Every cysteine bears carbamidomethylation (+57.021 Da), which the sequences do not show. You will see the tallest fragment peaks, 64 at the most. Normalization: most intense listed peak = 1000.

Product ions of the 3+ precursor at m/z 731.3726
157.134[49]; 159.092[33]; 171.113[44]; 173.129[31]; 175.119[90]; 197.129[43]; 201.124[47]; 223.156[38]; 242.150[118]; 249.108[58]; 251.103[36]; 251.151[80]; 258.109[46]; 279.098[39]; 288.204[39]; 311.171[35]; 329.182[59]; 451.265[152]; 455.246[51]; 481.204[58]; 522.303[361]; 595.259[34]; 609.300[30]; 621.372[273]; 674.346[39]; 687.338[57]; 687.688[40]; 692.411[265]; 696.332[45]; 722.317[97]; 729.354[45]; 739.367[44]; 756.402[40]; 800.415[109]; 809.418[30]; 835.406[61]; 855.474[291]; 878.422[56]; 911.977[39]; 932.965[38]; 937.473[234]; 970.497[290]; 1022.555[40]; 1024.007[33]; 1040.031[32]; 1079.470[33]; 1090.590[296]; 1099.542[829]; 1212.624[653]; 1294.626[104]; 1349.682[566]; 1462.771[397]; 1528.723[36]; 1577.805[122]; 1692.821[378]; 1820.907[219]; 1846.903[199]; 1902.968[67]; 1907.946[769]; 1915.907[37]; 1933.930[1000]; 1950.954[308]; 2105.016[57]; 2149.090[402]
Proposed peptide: AGLSK(+43.01)DDLHIEDYAVAYLR
Estimated confidence: good
Mods: carbamylation on K5; Elemental formula: C97H150N26O32; Monoisotopic mass: 2191.0909 Da; Precursor error: +2.3 ppm; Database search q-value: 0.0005; Taxon: Pseudomonas aeruginosa
Assignments: y1 = 175.119, y2 = 288.204, y3 = 451.265, y4 = 522.303, y5 = 621.372, y6 = 692.411, y7 = 855.474, y8 = 970.497, y9 = 1099.542, y10 = 1212.624, y11 = 1349.682, y12 = 1462.771, y13 = 1577.805, y14 = 1692.821, y16 = 1950.954, b3 = 242.150, b4 = 329.182, y15-NH3 = 1846.903, y16-NH3 = 1933.930, y17-NH3++ = 1024.007, b4-H2O = 311.171, internal-GL = 171.113, internal-LS-CO = 173.129, internal-LS = 201.124, internal-LH-CO = 223.156, internal-DY-CO = 251.103, internal-LH = 251.151, internal-DY = 279.098, internal-DDLH = 481.204

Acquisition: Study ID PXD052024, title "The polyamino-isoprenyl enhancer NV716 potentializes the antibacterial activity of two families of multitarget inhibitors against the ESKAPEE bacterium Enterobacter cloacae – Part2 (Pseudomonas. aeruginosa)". Sample species: Pseudomonas aeruginosa BWHPSA046. Recorded for this sample: strain: PAO1; material: total cell lysate; extract: streptavidin enrichment of desthiobiotin-clicked proteins. Digestion protease: trypsin. Acquisition instrument: Q Exactive Plus. These are deconvoluted peaks, so an ion of higher charge, the precursor included, can appear at its 1+ m/z.